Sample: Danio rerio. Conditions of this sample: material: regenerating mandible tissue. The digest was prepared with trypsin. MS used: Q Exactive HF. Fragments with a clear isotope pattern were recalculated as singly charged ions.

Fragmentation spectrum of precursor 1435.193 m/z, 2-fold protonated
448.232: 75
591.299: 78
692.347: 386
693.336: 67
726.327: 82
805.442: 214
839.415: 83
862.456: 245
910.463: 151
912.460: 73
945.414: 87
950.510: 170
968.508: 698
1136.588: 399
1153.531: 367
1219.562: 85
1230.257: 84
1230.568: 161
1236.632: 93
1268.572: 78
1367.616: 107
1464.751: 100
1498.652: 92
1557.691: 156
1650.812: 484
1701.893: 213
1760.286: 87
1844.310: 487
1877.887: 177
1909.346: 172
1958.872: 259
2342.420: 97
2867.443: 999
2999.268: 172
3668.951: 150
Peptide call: AIEYDEDGVNIWNNNFLGITSLDEK [probable]
Mods: none
Elemental formula: C127H189N31O45
Monoisotopic mass: 2868.3454 Da
Cleavages seen: 7 of 24
Protein: Uncharacterized protein si:ch211-132g1.3 isoform X1 (si:ch211-132g1.3, A0AC58JFY6)
Protein positions: 118-142
Species: Danio rerio
Precursor neutral mass: 2868.371 Da
Order not shown by the fragments: A1-I11, N15-L17, S21-K25
Peaks accounted for: 591.299 is y5 | 692.347 is y6 | 805.442 is y7 | 862.456 is y8 | 1219.562 is b11 | 1236.632 is y11 | 1464.751 is y13 | 1650.812 is y14